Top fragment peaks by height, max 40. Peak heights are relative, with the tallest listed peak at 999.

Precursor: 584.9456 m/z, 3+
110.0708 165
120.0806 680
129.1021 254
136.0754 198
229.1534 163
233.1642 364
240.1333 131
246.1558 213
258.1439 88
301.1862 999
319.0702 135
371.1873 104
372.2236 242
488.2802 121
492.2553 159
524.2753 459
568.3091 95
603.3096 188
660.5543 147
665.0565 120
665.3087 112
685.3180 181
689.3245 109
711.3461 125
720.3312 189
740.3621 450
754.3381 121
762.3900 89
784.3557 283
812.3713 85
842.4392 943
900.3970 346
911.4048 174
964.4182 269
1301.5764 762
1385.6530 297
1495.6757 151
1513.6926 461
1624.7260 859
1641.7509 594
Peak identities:
246.1558: y2
488.2802: y4
603.3096: y5
740.3621: y6
900.3970: y7
1513.6926: y12
1624.7260: y13
240.1333: b2
754.3381: b12(2+)
1495.6757: y12-H2O
110.0708: immonium H
Possible sequences:
  KQ(-nh3)ELEEIC(cam)HDLEAR [0.70]
Neutral mass: 1751.815 Da

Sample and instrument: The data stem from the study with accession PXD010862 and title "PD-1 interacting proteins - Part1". The sample was taken from Mus musculus. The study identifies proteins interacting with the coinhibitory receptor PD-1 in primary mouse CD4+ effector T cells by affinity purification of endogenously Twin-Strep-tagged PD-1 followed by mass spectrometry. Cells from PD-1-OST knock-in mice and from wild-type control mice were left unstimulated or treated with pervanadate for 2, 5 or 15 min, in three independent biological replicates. Recorded for this sample: material: CD4+ effector T cells; extract: Strep-Tactin affinity purification of PD-1 complexes. Digestion protease: trypsin. The mass spectrometer was Orbitrap Fusion Lumos. Peaks come from MaxQuant's processed lists, in which most multiply charged fragments are given as 1+.